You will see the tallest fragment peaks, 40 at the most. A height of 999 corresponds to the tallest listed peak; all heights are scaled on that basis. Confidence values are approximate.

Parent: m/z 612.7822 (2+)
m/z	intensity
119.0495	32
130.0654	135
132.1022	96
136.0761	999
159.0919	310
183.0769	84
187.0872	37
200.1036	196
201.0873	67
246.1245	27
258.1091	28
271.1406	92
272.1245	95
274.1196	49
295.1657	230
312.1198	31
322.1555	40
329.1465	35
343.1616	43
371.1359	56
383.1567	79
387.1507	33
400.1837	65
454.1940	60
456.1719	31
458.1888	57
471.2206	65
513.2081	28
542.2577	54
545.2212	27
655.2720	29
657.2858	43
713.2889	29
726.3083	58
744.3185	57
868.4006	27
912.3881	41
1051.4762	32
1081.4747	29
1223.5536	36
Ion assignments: 132.1022 y1 +L; 295.1657 y2 +Y; 200.1036 b2 +AQ; 271.1406 b3 +A; 400.1837 b4 +E; 471.2206 b5 +A; 542.2577 b6 +A; 657.2858 b7 +D; 744.3185 b8 +S; 183.0769 b2-NH3; 383.1567 b4-NH3; 454.1940 b5-NH3; 726.3083 b8-H2O; 912.3881 b9-H2O; 201.0873 internal AE; 246.1245 internal SW-CO; 258.1091 internal AAD; 272.1245 internal AEA; 274.1196 internal SW; 329.1465 internal QAE; 343.1616 internal AEAA; 387.1507 internal EAAD; 136.0761 Y immonium; 159.0919 W immonium
Putative peptide: AQAEAADSWYL (prob. 0.99)
Formula: C55H77N13O19
Matched intensity: 82%
Protein match: MAU2 chromatid cohesion factor homolog (MAU2, Q9Y6X3)
Residues: 17-27
Precursor neutral mass: 1223.550 Da
Order not fixed by the main ion series: A1-Q2

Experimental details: organism=Homo sapiens. HLA class I immunopeptidome of a patient-derived epithelioid mesothelioma cell line, explored to find candidate tumor antigens (cancer testis antigens, endogenous retrovirus-derived and modified peptides) for vaccines. HLA-I peptides were immunoprecipitated from one cell line and fractionated into 10 pooled RP-HPLC fractions, each analysed by LC-MS/MS. No digest: the peptides were measured without adding a protease. The instrument in this experiment was Orbitrap Fusion.